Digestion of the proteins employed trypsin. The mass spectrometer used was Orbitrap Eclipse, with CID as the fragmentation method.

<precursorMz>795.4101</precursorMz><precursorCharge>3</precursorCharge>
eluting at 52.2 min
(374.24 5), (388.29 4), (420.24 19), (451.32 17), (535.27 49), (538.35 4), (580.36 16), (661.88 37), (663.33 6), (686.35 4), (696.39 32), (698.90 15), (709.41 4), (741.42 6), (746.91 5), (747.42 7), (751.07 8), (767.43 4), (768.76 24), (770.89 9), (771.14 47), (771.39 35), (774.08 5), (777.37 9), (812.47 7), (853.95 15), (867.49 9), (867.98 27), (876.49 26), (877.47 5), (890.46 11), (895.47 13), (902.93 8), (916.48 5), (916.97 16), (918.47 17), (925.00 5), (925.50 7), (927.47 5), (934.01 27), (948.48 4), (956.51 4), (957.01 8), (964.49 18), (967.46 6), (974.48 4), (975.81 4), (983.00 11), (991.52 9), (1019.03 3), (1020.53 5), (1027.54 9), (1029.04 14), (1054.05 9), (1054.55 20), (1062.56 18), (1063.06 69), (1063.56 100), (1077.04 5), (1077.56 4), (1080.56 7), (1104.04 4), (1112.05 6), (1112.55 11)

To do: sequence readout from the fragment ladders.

The 3+ precursor ion, m/z 795.4101, has neutral mass 2383.208 Da.

y ladder from the C-terminus, baseline water + proton = 19.018:
y1 451.32: +432.30 = K(+304.21)
y2 580.36: +129.04 = E
y3 709.41: +129.05 = E
y? 895.47: +186.06 = a gap, perhaps W, or A + D, or E + G
MH+ minus the last y ion: 1488.75 = an open gap

Stepping through the b ions from the N-terminus, beginning from a proton (1.007):
b1 420.24: +419.23 = D with the terminal +304.21
b2 535.27: +115.03 = D
b3 663.33: +128.06 = Q
b4 777.37: +114.04 = N
b5 890.46: +113.09 = L/I

From b 890.46, y 895.47 and the neutral mass: 599.29 = an open gap

Result: (tmtpro)-DDQNL<599.29><186.06>EEK(tmtpro), incomplete where a mass is shown. L is written for L/I.

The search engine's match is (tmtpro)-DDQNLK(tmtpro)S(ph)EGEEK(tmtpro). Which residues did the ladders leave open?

K(tmtpro)S(ph) accounts for the 599.29 gap (calc. 599.300).
EG accounts for the 186.06 gap (calc. 186.064).
The whole peptide comes to 2383.209 Da, against 2383.208 measured.

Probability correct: 0.99
Interpreted peaks:
b1	420.24
y1	451.32
b2	535.27
y2	580.36
b6^2	661.88
b3	663.33
b7-H3PO4^2	696.39
y7-H3PO4^2	698.90
y3	709.41
b4	777.37
y9-H3PO4^2	812.47
b10-H3PO4^2	853.95
y10-H3PO4^2	876.49
y5-H2O	877.47
b5	890.46
y5	895.47
b10^2	902.93
y10-H2O^2	916.48
y10-NH3^2	916.97
b11-H3PO4^2	918.47
y11-H3PO4^2	934.01
y6-H3PO4	964.49
b11^2	967.46
y11-NH3^2	974.48
y11^2	983.00